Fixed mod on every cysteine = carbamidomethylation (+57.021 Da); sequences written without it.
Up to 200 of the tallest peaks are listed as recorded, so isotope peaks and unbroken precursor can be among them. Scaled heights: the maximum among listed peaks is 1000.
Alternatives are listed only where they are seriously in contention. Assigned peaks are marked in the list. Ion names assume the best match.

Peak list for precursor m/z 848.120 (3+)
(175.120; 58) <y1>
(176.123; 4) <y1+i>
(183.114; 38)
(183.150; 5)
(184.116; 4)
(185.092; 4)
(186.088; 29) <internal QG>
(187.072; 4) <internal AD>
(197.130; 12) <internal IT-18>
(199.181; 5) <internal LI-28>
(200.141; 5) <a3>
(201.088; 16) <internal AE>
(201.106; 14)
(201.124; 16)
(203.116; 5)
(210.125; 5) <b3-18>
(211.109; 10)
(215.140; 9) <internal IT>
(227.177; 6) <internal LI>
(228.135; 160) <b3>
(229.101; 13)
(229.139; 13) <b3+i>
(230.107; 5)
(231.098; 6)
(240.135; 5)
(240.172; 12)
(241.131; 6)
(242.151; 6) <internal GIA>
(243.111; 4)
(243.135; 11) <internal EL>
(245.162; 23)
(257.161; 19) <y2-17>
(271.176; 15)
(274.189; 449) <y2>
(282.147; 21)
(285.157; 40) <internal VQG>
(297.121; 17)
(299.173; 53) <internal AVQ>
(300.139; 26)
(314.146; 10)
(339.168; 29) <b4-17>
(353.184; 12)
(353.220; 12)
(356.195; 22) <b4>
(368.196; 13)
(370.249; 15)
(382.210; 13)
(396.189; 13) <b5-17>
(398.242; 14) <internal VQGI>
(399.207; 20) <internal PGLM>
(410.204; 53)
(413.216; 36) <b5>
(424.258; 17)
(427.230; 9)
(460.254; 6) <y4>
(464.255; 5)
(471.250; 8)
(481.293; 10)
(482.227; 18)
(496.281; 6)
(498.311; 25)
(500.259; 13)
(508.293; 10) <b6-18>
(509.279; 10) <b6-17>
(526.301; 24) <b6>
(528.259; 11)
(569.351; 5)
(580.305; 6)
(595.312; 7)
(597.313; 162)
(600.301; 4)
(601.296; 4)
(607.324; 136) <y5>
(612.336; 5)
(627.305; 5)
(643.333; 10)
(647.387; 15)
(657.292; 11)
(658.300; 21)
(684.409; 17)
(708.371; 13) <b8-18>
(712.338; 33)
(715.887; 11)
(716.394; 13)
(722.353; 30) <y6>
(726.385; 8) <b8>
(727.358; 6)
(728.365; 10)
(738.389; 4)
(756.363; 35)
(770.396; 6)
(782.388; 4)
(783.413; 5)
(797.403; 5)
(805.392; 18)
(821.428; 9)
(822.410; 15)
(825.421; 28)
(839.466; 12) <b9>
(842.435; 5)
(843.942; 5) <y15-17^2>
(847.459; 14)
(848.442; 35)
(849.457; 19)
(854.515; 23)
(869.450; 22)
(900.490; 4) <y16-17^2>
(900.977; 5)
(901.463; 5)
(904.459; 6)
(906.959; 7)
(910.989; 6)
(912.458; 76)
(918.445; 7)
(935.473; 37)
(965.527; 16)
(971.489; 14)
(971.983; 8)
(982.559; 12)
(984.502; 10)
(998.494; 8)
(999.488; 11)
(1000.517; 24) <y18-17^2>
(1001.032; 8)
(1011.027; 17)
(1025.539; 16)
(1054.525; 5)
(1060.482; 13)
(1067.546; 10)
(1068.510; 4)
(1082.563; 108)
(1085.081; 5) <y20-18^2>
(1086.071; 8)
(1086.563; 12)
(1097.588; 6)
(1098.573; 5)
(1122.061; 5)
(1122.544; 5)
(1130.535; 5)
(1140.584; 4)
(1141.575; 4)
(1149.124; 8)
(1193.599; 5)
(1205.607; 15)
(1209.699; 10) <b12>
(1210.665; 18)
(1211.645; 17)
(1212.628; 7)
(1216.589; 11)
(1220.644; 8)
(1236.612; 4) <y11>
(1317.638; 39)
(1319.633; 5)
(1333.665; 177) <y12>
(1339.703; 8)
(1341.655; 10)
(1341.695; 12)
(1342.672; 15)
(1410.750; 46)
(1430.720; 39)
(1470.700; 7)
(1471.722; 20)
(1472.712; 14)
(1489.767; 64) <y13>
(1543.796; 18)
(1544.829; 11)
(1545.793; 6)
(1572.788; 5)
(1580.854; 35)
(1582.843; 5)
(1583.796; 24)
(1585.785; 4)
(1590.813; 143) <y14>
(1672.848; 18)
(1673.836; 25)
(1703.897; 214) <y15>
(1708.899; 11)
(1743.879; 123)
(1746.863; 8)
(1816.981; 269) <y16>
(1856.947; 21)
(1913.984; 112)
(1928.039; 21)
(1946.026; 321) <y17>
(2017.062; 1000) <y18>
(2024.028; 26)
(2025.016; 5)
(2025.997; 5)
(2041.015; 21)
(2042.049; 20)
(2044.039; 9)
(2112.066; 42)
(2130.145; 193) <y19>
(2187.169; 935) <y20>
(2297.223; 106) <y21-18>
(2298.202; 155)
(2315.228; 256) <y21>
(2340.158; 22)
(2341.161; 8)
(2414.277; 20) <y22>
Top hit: GAVQGIAELITRPGLMNVDFADVR
How sure: 0.99
Could also be: -
Modified residues: none
Chemical formula: C111H184N32O34S
Monoisotopic mass: 2541.3373 Da
Intensity explained: 66%
Bonds covered: 17 of 23
Precursor neutral mass: 2541.338 Da

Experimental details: The sample analysed here came from Enterobacter cloacae. The sample: strain: ATCC 23355; material: cell lysate; extract: streptavidin enrichment of click-labelled proteins. Peptides were generated by digestion with trypsin. Data were collected on Q Exactive Plus. The peak lists were processed by MaxQuant, which moves fragments of known charge to their 1+ m/z.